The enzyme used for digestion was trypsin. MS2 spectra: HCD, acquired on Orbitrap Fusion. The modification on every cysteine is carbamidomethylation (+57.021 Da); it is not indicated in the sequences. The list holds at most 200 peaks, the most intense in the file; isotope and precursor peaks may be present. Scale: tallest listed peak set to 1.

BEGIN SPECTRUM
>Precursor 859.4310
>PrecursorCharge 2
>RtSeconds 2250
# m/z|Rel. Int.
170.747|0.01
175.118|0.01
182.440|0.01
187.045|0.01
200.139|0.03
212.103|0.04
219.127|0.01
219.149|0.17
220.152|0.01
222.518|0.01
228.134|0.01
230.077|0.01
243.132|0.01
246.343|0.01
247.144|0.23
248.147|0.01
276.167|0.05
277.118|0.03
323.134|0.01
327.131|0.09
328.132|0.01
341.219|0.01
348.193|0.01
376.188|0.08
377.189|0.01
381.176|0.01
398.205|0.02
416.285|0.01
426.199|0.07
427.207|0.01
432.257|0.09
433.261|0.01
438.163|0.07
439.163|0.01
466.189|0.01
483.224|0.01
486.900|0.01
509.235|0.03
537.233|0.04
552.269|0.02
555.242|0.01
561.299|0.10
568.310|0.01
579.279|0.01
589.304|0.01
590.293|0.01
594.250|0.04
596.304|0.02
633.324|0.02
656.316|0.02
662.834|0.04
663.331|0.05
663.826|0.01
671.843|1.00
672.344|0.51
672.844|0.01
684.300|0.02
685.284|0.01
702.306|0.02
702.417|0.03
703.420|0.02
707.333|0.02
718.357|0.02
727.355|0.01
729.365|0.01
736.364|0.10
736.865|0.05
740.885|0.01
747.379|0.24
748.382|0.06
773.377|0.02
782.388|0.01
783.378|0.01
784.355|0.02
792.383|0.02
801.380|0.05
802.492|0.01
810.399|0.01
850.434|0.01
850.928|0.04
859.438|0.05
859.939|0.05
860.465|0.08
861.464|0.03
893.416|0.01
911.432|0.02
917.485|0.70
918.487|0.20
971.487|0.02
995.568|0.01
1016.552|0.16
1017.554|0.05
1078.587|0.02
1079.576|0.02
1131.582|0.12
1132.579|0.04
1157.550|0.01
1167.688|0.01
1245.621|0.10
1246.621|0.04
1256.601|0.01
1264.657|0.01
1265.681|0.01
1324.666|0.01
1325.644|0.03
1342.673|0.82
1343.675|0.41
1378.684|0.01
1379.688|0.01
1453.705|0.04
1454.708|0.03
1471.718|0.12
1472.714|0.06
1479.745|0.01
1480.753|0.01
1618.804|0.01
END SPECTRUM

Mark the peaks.
671.843 = y12++, 1342.673 = y12+, 917.485 = y8+, 672.344 = y12++ isotope, 1343.675 = y12+ isotope, 747.379 = y6+, 247.144 = b2+, 918.487 = y8+ isotope, 219.149 = a2+, 1016.552 = y9+, 1471.718 = y13+, 1131.582 = y10+, 561.299 = y5+, 1245.621 = y11+, 736.364 = y13++, 432.257 = y4+, 327.131 = int PND, 376.188 = b3+, 426.199 = int PNDV, 1472.714 = y13+ isotope, 748.382 = y6+ isotope, 736.865 = y13++ isotope, 663.331 = y12-NH3++, 801.380 = b7+, 1017.554 = y9+ isotope, 276.167 = y2+, 1132.579 = y10+ isotope, 1246.621 = y11+ isotope, 1453.705 = y13-H2O+, 212.103 = int PN, 850.928 = parent-NH3++, 662.834 = y12-H2O++, 1325.644 = y12-NH3+, 277.118 = int FE, 1454.708 = y13-H2O+ isotope, 702.306 = b6+, 971.487 = b9+, 596.304 = int PNDVGL, 784.355 = b7-NH3+, 684.300 = b6-H2O+, 685.284 = b6-NH3+, 175.118 = y1+, 727.355 = y13-H2O++, 663.826 = y12-NH3++ isotope, 1157.550 = b10+, 850.434 = parent-H2O++, 248.147 = b2+ isotope, 348.193 = a3+, 433.261 = y4+ isotope, 672.844 = y12++ 2nd isotope, 729.365 = y6-H2O+, 220.152 = a2+ isotope, 1324.666 = y12-H2O+, 230.077 = int ND, 1618.804 = y14+, 377.189 = b3+ isotope, 328.132 = int PND isotope

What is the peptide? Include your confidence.
VFEPNDVGLWEGVTR (99%)